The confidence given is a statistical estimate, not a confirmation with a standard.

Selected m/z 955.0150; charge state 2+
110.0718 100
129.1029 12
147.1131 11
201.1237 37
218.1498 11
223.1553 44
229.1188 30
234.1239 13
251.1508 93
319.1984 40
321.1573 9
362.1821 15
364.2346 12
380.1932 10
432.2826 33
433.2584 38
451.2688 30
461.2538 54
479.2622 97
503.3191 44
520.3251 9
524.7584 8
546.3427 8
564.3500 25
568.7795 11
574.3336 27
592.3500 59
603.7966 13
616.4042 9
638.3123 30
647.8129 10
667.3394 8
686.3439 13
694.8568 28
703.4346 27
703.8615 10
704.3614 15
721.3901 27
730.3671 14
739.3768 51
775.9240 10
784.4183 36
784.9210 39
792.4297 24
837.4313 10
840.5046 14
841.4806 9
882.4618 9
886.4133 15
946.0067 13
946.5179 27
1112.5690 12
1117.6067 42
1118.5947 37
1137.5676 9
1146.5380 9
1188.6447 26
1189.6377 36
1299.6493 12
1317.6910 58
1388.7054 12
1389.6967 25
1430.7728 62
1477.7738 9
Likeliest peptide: EVIHLEAGGYHSLALTAK (99%)
Molecular formula: C86H137N23O26
Share of listed intensity explained: 84%
Protein match: Alsin (ALS2, Q96Q42)
Protein positions: 560-577
Taxon: Homo sapiens
Neutral mass: 1908.015 Da
Matched peaks:
147.1131  y1
218.1498  y2
319.1984  y3
432.2826  y4
503.3191  y5
616.4042  y6
703.4346  y7
840.5046  y8
1117.6067  y11
1188.6447  y12
1317.6910  y13
1430.7728  y14
784.4183  y15^2
229.1188  b2
479.2622  b4
592.3500  b5
721.3901  b6
792.4297  b7
603.7966  b11^2
703.8615  b13^2
739.3768  b14^2
129.1029  y1-H2O
1299.6493  y13-H2O
461.2538  b4-H2O
574.3336  b5-H2O
638.3123  b12-H2O^2
1388.7054  b13-H2O
694.8568  b13-H2O^2
730.3671  b14-H2O^2
837.4313  b16-H2O^2
201.1237  a2
451.2688  a4
564.3500  a5
946.0067  precursor-H2O^2
946.5179  precursor-NH3^2
223.1553  IH-CO internal
251.1508  IH internal
362.1821  HLE-H2O internal
364.2346  IHL internal
380.1932  HLE internal
110.0718  immonium H
704.3614  b13^2 iso1
784.9210  y15^2 iso1
1189.6377  y12 iso1

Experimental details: The sample comes from Homo sapiens. Proteins were digested with trypsin. Ion dissociation was performed by HCD.